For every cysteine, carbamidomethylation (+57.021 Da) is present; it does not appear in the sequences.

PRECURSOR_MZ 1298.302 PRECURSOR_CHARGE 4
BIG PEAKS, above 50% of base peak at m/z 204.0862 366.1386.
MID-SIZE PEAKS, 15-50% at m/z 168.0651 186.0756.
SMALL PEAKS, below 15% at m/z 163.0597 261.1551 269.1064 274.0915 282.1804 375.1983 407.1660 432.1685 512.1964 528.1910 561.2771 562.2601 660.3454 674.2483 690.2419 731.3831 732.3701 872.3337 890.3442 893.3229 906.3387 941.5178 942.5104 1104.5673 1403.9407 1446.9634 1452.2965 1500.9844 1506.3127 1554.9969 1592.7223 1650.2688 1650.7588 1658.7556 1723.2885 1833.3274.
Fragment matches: 168.0651 ox HexNAc-2H2O; 186.0756 ox HexNAc-H2O; 204.0862 ox HexNAc; 261.1551 y3+; 269.1064 b2+; 282.1804 int PIA; 366.1386 ox HexHexNAc; 375.1983 y4+; 432.1685 b3+; 512.1964 ox HexHexNAcFuc; 528.1910 ox Hex2HexNAc; 561.2771 y5+; 660.3454 y6+; 731.3831 y7+; 872.3337 b7-H2O+; 890.3442 b7+; 941.5178 y9+; 1650.2688 Y1++; 1650.7588 Y1++ M+1; 1723.2885 Y1+Fuc++
Shortlist: {"MHYDQSQPPYYN[+2092.7452]VTAM[+15.9949]NVPIAVWNGGK as its M+1 isotope": "90%"}
Mods: an N-glycan of composition HexNAc4Hex7Fuc1 on N12 and oxidation on M16
Monoisotopic mass: 5188.1721 Da
Share of listed intensity explained: 84%
Cleavages seen: 9 of 26
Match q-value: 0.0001

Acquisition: Protease for the digest: trypsin. Fragmentation type: HCD.